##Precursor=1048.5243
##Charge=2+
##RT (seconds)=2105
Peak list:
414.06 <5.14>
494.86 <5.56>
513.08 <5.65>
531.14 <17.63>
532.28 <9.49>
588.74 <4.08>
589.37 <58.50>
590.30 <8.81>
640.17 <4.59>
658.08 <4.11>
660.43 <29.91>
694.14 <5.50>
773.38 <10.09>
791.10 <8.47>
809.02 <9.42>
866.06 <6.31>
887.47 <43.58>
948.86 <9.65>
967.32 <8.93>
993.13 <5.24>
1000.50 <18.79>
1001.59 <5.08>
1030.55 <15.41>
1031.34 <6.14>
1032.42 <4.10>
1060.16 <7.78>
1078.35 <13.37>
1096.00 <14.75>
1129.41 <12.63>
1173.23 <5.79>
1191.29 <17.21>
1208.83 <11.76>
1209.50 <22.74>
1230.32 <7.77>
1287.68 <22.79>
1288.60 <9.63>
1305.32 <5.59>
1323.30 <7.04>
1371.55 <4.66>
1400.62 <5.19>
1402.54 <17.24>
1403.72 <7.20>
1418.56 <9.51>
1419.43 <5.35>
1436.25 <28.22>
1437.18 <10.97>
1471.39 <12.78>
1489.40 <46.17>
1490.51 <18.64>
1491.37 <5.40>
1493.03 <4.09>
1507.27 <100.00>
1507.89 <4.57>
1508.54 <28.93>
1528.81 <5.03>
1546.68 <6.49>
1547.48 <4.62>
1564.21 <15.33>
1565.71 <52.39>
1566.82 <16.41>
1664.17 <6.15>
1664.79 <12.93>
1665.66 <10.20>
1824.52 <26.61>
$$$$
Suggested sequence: GSSTVVYDGTEINLAGPYPR
Probability: 99%
Modifications: none | Molecular formula: C92H142N24O32 | Calculated mass: 2095.0222 Da | Explained intensity: 49% | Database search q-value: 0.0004 | Order not fixed by the main ion series: G1-V5, G9-T10, G16-R20
Peak assignments:
414.06: b5-18
513.08: b6-18
531.14: b6
589.37: y5
590.30: y5+i
660.43: y6
694.14: b7
773.38: y7
809.02: b8
887.47: y8
967.32: b10
1000.50: y9
1001.59: y9+i
1078.35: b11-18
1129.41: y10
1209.50: b12
1287.68: y12
1288.60: y12+i
1402.54: y13
1403.72: y13+i
1418.56: b14-18
1419.43: b14-18+i
1507.89: b15
1546.68: b16-18
1547.48: b16-18+i
1565.71: y14
1566.82: y14+i
1664.79: y15
1665.66: y15+i

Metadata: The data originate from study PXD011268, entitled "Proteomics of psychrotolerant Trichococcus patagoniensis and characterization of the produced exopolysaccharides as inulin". In terms of species, the sample is from Trichococcus patagoniensis. Recorded for this sample: strain: DSM 18806T; material: cells; treatment: growth at 30 °C; extract: French press lysate, in-gel tryptic digest; fraction: gel slice b. Proteins were subjected to digestion with trypsin. The instrument in this experiment was LTQ Orbitrap; ions were fragmented by CID. The fragment scans are low resolution (about ±0.5 m/z).